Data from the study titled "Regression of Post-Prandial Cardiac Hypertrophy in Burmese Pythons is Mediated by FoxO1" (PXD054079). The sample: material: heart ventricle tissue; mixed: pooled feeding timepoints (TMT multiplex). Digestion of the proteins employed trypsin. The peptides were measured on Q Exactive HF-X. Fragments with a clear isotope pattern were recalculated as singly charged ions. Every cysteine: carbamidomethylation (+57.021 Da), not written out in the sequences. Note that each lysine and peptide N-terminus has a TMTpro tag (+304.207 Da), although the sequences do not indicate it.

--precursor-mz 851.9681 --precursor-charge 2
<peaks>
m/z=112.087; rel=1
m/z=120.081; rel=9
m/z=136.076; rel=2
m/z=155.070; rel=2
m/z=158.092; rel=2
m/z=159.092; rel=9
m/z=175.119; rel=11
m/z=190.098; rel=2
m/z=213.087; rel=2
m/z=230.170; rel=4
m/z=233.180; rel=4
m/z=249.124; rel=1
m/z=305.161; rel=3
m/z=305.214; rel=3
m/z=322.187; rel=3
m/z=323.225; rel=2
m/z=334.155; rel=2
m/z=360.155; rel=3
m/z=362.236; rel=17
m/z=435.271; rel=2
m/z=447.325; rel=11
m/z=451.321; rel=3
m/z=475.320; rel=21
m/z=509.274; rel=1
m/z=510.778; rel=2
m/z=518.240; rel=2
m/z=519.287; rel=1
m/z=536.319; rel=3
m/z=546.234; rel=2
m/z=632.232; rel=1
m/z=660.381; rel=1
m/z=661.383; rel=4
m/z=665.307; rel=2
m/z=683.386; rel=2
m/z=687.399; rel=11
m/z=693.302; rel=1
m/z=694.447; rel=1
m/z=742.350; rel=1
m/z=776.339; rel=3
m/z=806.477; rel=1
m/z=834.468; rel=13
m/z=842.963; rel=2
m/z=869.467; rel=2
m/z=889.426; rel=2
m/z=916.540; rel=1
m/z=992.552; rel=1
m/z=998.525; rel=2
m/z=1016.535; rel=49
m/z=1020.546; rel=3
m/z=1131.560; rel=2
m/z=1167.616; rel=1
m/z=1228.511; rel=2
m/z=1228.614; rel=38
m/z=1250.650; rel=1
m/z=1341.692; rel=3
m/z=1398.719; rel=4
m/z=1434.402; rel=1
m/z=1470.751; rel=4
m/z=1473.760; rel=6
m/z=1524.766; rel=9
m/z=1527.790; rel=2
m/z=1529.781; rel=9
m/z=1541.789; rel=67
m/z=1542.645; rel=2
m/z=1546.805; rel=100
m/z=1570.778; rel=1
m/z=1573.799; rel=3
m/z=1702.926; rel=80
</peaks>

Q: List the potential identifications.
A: {"GIPDFWFTIFR": 0.99}

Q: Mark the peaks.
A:
* 112.087 = R-NH3 immonium
* 120.081 = F immonium
* 158.092 = y1-NH3+
* 159.092 = W immonium
* 175.119 = y1+
* 305.161 = y2-NH3+
* 305.214 = intact tag
* 322.187 = y2+
* 360.155 = int. PDF
* 362.236 = b1+
* 435.271 = y3+
* 447.325 = a2+
* 475.320 = b2+
* 509.274 = int. FTIF
* 519.287 = y4-NH3+
* 536.319 = y4+
* 546.234 = int. PDFW
* 683.386 = y5+
* 687.399 = b4+
* 693.302 = int. PDFWF
* 806.477 = a5+
* 834.468 = b5+
* 842.963 = prec-H2O++
* 869.467 = y6+
* 992.552 = a6+
* 998.525 = y7-H2O+
* 1016.535 = y7+
* 1020.546 = b6+
* 1131.560 = y8+
* 1167.616 = b7+
* 1228.614 = y9+
* 1250.650 = b8-H2O+
* 1341.692 = y10+
* 1702.926 = prec+

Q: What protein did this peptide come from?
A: Nucleosome assembly protein 1-like 4 isoform X1 (NAP1L4, A0A9F2QX89), residues 159 to 169.

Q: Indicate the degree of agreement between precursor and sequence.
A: We calculate m/z 851.9675, so the error is +0.8 ppm.

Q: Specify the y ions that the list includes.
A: y1, y2, y3, y4, y5, y6, y7, y8, y9 and y10.

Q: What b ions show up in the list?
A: b1, b2, b4, b5, b6 and b7.